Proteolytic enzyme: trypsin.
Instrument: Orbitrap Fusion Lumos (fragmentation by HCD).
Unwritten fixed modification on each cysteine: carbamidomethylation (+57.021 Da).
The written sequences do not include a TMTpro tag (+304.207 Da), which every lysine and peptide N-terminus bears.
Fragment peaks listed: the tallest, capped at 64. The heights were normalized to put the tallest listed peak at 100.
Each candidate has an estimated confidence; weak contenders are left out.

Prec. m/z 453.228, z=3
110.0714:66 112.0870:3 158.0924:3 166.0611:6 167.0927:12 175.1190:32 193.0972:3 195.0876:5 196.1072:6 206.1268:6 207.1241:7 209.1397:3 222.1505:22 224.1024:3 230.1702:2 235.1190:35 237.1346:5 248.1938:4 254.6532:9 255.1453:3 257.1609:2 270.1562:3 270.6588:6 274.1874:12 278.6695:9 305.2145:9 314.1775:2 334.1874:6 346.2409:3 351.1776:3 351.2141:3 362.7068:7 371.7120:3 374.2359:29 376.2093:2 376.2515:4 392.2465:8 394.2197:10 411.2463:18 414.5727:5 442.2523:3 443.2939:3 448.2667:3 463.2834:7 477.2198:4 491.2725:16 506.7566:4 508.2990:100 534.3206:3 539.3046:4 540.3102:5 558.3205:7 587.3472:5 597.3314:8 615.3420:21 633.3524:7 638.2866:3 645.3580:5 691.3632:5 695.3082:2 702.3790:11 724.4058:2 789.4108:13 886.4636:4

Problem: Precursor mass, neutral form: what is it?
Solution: By the relation M = (m/z − 1.00728) × 3, M is 1356.662 Da.

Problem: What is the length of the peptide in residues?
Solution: Its length is 9 residues.

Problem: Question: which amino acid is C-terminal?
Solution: The residue is arginine (R).

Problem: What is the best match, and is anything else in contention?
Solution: S[Phospho]PSGHPHVR - confident

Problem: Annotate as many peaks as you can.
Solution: 110.0714 (imm(H)); 112.0870 (imm(R-NH3)); 158.0924 (y1-NH3); 167.0927 (int GH-CO); 175.1190 (y1); 195.0876 (int GH); 206.1268 (y3++); 207.1241 (int HP-CO); 209.1397 (int HV-CO); 235.1190 (int HP); 237.1346 (int HV); 254.6532 (y4++); 257.1609 (y2-NH3); 274.1874 (y2); 305.2145 (whole tag); 334.1874 (int PHV); 394.2197 (y3-NH3); 411.2463 (y3); 491.2725 (y4-NH3); 508.2990 (y4); 558.3205 (b3-H3PO4); 615.3420 (b4-H3PO4); 638.2866 (b3-H2O); 645.3580 (y5); 695.3082 (b4-H2O); 702.3790 (y6); 789.4108 (y7); 886.4636 (y8)